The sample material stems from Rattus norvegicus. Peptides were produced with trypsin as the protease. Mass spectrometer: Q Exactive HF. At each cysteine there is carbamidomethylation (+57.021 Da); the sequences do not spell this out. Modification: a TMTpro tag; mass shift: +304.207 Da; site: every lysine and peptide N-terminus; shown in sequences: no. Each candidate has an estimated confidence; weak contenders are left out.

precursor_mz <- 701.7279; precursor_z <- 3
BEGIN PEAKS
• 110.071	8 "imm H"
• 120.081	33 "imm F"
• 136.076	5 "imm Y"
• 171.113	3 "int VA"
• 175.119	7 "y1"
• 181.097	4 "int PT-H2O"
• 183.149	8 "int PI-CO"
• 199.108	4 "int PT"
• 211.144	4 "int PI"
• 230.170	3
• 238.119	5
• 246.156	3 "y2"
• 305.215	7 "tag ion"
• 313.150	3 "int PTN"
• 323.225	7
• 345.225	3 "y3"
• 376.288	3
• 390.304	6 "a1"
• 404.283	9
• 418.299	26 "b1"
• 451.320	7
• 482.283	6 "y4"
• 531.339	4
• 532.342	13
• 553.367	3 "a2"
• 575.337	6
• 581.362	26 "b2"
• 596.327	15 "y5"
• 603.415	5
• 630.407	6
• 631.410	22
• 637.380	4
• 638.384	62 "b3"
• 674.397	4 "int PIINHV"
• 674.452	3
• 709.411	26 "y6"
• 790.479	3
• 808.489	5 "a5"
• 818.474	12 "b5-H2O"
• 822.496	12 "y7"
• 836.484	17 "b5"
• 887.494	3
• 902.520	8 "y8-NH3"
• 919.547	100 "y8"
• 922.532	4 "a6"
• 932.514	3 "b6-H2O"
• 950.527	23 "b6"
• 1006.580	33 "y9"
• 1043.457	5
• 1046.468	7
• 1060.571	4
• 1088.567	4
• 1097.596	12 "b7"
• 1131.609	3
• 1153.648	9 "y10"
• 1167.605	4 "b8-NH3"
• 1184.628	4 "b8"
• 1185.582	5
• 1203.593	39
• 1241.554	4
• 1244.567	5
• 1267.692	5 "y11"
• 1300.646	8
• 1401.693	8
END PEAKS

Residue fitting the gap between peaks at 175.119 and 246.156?
A difference of 71.037 is observed; it matches alanine (A), residue mass 71.037.

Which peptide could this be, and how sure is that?
LYGPTNFSPIINHVAR
Estimated probability: 99%

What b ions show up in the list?
b1, b2, b3, b5, b6, b7 and b8.

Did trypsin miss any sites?
There are none.